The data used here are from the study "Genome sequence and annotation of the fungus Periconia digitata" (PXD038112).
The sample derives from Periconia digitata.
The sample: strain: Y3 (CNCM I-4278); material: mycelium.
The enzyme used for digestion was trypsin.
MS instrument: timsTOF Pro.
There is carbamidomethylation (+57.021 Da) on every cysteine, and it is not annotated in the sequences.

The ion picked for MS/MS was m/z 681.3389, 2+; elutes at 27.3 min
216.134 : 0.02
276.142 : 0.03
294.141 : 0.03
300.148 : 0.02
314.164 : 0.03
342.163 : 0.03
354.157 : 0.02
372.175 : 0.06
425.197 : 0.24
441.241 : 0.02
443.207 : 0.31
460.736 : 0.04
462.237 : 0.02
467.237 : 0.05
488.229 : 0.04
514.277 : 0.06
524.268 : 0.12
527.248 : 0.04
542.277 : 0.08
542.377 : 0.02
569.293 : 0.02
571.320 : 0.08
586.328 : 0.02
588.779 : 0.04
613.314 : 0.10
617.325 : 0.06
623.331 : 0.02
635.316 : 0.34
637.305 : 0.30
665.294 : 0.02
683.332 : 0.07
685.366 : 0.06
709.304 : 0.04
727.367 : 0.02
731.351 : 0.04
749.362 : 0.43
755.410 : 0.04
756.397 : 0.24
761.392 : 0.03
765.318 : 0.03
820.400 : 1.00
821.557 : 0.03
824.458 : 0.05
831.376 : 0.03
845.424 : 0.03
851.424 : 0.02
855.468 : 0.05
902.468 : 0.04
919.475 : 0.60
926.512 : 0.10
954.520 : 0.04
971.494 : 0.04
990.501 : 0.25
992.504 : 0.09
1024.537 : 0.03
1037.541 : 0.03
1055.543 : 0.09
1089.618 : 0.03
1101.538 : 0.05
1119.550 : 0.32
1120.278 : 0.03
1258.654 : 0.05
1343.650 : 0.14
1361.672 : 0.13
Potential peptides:
1. ELEAVANPIMM(ox)K (0.75)
2. ELEAVANPIM(ox)MK (0.20)
Same sequence; the site is what is uncertain.
Source protein: Heat shock protein 70 (PDIGIT_LOCUS3499, A0A9W4XRU6)
Ion assignments (top candidate):
294.141  y2
354.157  b3-H2O
372.175  b3
425.197  b4-H2O
443.207  b4
524.268  b5-H2O
542.277  b5
571.320  y5-CH4SO
613.314  b6
635.316  y5
685.366  y6-CH4SO
727.367  b7
749.362  y6
756.397  y7-CH4SO
820.400  y7
855.468  y8-CH4SO
919.475  y8
926.512  y9-CH4SO
990.501  y9
1055.543  y10-CH4SO
1101.538  y10-H2O
1119.550  y10
1361.672  precursor